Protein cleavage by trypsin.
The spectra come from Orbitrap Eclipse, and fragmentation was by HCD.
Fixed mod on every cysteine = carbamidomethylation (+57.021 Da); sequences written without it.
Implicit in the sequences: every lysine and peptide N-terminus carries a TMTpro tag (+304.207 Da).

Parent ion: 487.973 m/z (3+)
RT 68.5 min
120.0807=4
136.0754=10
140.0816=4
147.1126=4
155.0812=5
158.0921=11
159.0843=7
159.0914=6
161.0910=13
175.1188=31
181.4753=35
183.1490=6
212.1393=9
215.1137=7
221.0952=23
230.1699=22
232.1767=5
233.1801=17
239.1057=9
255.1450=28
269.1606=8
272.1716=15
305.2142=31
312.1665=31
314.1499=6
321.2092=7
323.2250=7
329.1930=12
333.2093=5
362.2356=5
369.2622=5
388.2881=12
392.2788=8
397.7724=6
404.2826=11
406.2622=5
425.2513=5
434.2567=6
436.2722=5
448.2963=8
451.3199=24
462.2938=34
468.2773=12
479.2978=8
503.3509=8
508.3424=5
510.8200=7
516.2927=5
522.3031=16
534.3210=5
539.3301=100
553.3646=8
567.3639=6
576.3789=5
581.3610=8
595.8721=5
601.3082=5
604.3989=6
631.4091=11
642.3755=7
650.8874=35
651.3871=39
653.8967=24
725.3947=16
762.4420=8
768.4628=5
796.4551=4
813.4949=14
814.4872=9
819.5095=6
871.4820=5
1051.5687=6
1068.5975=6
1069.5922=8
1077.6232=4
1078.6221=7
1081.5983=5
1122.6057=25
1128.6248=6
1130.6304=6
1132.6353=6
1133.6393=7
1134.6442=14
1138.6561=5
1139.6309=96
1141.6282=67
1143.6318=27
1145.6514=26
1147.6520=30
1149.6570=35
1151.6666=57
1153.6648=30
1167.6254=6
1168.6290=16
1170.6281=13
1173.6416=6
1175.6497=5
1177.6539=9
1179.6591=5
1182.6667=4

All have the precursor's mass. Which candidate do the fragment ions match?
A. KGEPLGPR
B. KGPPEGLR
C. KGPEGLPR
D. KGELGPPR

A
Matched ions (b and y): 11 for A, 4 for B, 8 for C and 8 for D.

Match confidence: almost certain, 99%
Peak assignments: y1-NH3 at 158.0921, y1 at 175.1188, y2-NH3 at 255.1450, y2 at 272.1716, whole tag at 305.2142, y3-NH3 at 312.1665, y3 at 329.1930, b1^2+ at 369.2622, b2^2+ at 397.7724, y4-NH3 at 425.2513, b3^2+ at 462.2938, b4^2+ at 510.8200, y5-NH3 at 522.3031, y5 at 539.3301, b5^2+ at 567.3639, b6^2+ at 595.8721, y7 at 725.3947